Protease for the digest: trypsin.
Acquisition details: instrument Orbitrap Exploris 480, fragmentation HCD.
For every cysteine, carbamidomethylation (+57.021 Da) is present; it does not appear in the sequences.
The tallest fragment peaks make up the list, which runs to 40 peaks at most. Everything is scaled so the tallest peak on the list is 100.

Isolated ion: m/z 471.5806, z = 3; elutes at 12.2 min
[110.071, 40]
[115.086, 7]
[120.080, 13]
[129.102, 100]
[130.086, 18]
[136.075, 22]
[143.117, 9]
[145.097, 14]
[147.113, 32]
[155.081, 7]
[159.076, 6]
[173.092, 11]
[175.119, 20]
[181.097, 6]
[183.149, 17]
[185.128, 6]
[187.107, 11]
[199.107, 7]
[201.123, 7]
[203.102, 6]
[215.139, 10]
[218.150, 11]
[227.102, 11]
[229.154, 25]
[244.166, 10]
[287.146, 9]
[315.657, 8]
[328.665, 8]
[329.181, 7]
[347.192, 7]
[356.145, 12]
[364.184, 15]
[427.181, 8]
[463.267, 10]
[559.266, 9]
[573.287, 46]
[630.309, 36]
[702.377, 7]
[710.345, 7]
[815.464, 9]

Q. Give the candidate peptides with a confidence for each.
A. GVHHGAAPIPEEAK
ID confidence: secure

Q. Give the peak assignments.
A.
110.071,H immonium
129.102,a2
130.086,y1-NH3
147.113,y1
199.107,int(PE-CO)
201.123,y2-NH3
218.150,y2
227.102,int(PE)
287.146,y5++
315.657,b7++
329.181,y3-H2O
347.192,y3
356.145,int(PEE)
364.184,b8++
427.181,int(PEEA)
559.266,b6
573.287,y5
630.309,b7

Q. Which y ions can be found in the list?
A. y1, y2, y3 and y5.